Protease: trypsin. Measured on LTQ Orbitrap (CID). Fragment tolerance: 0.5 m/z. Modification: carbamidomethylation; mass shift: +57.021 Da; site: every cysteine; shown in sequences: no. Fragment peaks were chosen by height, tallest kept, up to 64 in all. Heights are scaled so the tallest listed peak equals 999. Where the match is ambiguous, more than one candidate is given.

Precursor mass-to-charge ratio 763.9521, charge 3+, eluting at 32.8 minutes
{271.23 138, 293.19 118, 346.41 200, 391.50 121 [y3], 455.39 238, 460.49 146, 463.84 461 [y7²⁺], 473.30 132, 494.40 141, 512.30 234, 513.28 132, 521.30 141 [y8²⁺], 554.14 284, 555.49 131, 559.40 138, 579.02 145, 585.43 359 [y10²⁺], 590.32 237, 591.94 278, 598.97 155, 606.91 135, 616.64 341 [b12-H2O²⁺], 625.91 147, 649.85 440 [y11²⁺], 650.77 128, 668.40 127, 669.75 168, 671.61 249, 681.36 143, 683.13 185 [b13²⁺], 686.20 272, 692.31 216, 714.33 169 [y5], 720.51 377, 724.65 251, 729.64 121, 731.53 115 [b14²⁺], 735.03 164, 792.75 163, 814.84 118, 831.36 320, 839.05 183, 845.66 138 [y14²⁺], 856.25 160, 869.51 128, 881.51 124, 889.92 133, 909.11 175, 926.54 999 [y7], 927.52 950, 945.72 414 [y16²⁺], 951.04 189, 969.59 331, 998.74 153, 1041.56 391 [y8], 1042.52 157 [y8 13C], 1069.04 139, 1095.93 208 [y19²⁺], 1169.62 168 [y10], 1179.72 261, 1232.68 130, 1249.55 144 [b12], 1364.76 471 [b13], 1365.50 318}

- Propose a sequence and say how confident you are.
  VSLTEACCAEGADPDCYDTR - 99%